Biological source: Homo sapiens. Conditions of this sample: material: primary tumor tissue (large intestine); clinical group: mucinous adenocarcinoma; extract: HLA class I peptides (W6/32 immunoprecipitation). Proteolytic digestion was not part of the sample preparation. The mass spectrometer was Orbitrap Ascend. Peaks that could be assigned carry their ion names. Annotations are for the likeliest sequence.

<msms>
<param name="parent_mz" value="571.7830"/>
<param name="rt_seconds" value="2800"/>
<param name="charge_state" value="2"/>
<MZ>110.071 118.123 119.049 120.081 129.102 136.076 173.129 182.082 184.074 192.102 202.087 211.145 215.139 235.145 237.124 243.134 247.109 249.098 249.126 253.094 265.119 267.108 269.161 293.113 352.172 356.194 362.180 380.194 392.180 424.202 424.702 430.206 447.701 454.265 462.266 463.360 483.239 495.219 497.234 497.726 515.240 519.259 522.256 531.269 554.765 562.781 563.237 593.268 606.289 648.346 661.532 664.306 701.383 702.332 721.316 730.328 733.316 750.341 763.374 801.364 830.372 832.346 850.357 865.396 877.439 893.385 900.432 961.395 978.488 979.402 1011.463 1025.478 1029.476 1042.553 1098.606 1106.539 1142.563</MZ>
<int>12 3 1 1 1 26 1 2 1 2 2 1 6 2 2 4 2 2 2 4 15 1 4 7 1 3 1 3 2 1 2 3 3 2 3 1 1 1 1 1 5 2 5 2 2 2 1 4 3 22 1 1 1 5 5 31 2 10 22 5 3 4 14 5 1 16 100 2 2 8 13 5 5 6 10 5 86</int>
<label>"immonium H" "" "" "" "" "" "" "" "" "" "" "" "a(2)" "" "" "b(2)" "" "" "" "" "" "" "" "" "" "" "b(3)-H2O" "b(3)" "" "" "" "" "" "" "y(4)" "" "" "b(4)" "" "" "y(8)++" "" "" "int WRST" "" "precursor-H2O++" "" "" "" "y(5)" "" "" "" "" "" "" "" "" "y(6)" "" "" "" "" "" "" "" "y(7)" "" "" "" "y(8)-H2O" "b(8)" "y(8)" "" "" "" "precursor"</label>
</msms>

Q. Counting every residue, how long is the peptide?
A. A total of 9 residues.

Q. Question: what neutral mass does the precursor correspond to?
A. The expression (m/z − 1.00728) × 2 evaluates to 1141.551 Da.

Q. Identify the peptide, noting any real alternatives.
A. IEHDWRSTV, high, 99%
Probably mixed in: YEEDSYSHI, 2+, precursor 571.74. Ions: y(2) (269.161), b(2) (293.113), y(3) (356.194), y(4) (519.259), y(5) (606.289), y(6) (721.316), y(7) (850.357), y(8) (979.402)